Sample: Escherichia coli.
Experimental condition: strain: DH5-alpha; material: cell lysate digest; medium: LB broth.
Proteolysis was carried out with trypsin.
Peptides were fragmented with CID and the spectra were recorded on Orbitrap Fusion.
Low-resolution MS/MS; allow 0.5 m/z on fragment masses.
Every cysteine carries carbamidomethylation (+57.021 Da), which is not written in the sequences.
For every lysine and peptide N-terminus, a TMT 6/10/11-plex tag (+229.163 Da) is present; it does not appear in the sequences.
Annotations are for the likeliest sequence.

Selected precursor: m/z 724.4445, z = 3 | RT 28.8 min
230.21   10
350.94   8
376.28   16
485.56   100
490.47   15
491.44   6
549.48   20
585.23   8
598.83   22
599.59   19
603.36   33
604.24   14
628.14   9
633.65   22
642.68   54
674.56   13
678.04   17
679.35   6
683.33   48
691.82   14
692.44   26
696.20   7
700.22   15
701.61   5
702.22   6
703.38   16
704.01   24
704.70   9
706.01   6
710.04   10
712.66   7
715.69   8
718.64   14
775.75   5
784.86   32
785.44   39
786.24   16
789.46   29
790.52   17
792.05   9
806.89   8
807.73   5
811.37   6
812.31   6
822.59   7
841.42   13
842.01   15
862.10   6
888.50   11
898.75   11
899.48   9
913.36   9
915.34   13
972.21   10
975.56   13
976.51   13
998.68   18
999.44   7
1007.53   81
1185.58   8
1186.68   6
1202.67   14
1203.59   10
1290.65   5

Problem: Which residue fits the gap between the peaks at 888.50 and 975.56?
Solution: The gap is 87.06, which matches serine (S), residue mass 87.03.

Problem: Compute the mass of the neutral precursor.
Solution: 2170.312 Da = 3 × (m/z − 1.00728).

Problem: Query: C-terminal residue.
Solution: Lysine, written K.

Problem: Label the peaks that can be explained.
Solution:
m/z 376.28: y1+
m/z 485.56: b5++
m/z 549.48: b6++
m/z 598.83: b7++
m/z 603.36: y3+
m/z 604.24: y3+ isotope
m/z 642.68: b8++
m/z 691.82: b9++
m/z 785.44: b11++
m/z 789.46: y5+
m/z 790.52: y5+ isotope
m/z 841.42: b12++
m/z 888.50: y6+
m/z 898.75: b13++
m/z 915.34: y13++
m/z 975.56: y7+
m/z 1202.67: y9+
m/z 1203.59: y9+ isotope

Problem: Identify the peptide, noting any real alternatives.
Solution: LKPGDQVSVADLNK
Confidence: 99%

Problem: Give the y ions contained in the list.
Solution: y1, y3, y5, y6, y7, y9 and y13.

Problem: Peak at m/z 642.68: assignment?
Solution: Peak at m/z 642.68, assigned b8++: the first 8 residues (LKPGDQVS), charge 2+.